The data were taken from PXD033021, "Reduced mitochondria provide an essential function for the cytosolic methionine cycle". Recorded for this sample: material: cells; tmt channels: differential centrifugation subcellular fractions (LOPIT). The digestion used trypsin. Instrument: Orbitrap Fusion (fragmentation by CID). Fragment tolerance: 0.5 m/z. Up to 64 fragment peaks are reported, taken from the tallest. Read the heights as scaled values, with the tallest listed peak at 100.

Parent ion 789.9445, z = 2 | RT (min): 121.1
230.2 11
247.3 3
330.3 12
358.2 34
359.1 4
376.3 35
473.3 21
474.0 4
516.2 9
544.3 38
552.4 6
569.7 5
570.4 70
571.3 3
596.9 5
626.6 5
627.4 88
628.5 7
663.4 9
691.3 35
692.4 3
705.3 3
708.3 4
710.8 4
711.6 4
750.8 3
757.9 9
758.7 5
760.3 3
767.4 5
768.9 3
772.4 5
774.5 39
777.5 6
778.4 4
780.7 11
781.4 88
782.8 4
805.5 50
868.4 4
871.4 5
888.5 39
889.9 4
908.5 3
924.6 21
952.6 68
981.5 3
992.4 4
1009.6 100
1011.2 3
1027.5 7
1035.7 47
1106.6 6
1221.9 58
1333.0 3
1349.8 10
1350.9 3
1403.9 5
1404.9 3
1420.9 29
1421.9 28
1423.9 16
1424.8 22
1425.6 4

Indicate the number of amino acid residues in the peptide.
Its length is 9 residues.

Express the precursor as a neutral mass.
First m/z − 1.00728, then × 2: 1577.874 Da.

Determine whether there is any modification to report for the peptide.
Yep: a TMT 6/10/11-plex tag on the N-terminus and a TMT 6/10/11-plex tag on K9.

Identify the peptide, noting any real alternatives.
(tmt)-QWFNFGPPK(tmt)
Estimated probability: 0.99

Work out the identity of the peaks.
a1 at 330.3, b1 at 358.2, b1 iso1 at 359.1, y1 at 376.3, y2 at 473.3, a2 at 516.2, b2 at 544.3, y3-H2O at 552.4, y3 at 570.4, y3 iso1 at 571.3, y4 at 627.4, y4 iso1 at 628.5, a3 at 663.4, b3 at 691.3, b3 iso1 at 692.4, y5 at 774.5, a4 at 777.5, p-H2O^2+ at 781.4, b4 at 805.5, y6-NH3 at 871.4, y6 at 888.5, a5 at 924.6, b5 at 952.6, a6 at 981.5, b6-NH3 at 992.4, b6 at 1009.6, y7 at 1035.7, b7 at 1106.6, y8 at 1221.9

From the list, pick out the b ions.
b1, b2, b3, b4, b5, b6 and b7.